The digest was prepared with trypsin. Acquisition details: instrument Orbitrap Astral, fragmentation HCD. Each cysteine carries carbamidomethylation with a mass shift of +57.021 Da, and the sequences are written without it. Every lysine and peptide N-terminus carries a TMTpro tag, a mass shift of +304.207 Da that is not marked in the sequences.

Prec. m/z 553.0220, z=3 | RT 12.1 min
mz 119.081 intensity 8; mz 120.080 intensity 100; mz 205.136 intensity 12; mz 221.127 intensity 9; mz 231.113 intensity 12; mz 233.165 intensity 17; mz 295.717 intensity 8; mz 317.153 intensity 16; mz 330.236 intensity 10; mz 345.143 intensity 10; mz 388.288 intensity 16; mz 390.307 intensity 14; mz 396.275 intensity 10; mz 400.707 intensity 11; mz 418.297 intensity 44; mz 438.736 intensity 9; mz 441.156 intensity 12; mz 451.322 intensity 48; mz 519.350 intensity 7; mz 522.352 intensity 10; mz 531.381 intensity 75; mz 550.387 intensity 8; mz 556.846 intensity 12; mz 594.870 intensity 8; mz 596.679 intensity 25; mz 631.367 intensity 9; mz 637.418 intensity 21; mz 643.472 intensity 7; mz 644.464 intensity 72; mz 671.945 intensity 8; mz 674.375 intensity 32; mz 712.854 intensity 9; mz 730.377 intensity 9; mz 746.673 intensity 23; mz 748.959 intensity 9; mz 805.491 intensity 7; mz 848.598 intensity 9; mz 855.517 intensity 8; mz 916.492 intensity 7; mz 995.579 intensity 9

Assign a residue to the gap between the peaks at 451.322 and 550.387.
The match is valine (V): gap 99.065, residue mass 99.068.

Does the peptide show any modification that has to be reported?
None to report.

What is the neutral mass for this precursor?
Neutral mass = 3 × (m/z − 1.00728) = 1656.044 Da.

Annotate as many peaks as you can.
451.322 [y_1], 550.387 [y_2], 637.418 [y_3], 418.297 [b_1], 531.381 [b_2], 644.464 [b_3], 995.579 [y_6-H2O], 120.080 [immonium F]

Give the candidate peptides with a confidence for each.
  LIIFTQSVK (confidence 99%)

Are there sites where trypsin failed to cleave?
Zero missed sites.